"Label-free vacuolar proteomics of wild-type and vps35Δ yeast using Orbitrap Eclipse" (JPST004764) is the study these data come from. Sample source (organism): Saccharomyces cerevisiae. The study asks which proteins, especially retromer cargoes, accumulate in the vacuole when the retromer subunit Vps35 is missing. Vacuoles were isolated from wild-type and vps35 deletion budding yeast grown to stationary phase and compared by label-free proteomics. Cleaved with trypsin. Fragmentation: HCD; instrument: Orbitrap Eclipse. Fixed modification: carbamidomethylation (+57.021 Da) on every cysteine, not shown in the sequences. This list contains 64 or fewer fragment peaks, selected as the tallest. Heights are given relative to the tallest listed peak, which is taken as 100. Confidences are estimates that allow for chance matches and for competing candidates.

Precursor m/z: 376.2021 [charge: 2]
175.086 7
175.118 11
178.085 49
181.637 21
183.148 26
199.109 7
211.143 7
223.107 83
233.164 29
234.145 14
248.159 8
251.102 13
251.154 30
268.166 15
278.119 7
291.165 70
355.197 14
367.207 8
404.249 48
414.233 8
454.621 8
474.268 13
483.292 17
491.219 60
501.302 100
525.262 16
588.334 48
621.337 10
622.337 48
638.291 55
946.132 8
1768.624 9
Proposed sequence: YSPLGSK (prob. 0.99)
Chemical formula: C34H54N8O11
Precursor error: -2.1 ppm
Share of listed intensity explained: 56%
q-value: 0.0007
Source protein: Vacuolar protein sorting/targeting protein VPS10 (PEP1, P32319)
Species: Saccharomyces cerevisiae
Neutral mass: 750.390 Da
Stretches of unproven order: S6-K7
Peak assignments:
m/z 501.302: y5
m/z 223.107: a2
m/z 291.165: y3
m/z 404.249: y4
m/z 588.334: y6
m/z 251.154: y5++
m/z 183.148: internal PL-CO
m/z 483.292: y5-H2O
m/z 268.166: internal PLG
m/z 355.197: internal SPLG
m/z 234.145: y2
m/z 251.102: b2
m/z 211.143: internal PL